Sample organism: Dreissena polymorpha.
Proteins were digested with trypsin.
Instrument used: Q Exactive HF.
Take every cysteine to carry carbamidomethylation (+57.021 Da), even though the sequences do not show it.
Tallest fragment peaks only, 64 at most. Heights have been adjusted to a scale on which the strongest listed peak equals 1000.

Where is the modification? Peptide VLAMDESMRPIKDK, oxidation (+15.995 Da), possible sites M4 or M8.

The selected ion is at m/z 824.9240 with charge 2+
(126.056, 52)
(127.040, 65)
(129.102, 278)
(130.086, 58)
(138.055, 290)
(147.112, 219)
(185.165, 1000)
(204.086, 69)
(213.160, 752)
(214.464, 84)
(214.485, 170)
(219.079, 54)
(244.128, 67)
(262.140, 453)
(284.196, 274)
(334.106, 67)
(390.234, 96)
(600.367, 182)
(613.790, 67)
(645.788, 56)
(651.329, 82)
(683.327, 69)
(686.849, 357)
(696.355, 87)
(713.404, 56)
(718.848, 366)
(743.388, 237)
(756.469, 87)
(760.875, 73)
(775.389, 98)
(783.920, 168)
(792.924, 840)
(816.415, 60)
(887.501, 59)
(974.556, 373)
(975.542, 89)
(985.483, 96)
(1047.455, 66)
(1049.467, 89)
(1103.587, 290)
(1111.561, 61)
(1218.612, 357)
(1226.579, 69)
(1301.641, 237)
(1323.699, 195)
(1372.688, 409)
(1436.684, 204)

The modified site is M4, giving VLAM(ox)DESMRPIKDK. M4 accounts for y8 at 974.556, y9 at 1103.587 and y10 at 1218.612, which M8 cannot do.

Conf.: confident, 99%
What each peak is:
m/z 129.102: y1-H2O
m/z 130.086: y1-NH3
m/z 147.112: y1
m/z 185.165: a2
m/z 213.160: b2
m/z 219.079: internal-AM(ox)
m/z 244.128: y2-H2O
m/z 262.140: y2
m/z 284.196: b3
m/z 334.106: internal-AM(ox)D
m/z 390.234: y3
m/z 600.367: y5
m/z 651.329: y11-CH4SO++
m/z 683.327: y11++
m/z 686.849: y12-CH4SO++
m/z 718.848: y12++
m/z 743.388: y13-CH4SO++
m/z 756.469: y6
m/z 775.389: y13++
m/z 792.924: p-CH4SO++
m/z 816.415: p-NH3++
m/z 887.501: y7
m/z 974.556: y8
m/z 1049.467: b9
m/z 1103.587: y9
m/z 1218.612: y10
m/z 1301.641: y11-CH4SO
m/z 1323.699: b12-CH4SO
m/z 1372.688: y12-CH4SO
m/z 1436.684: y12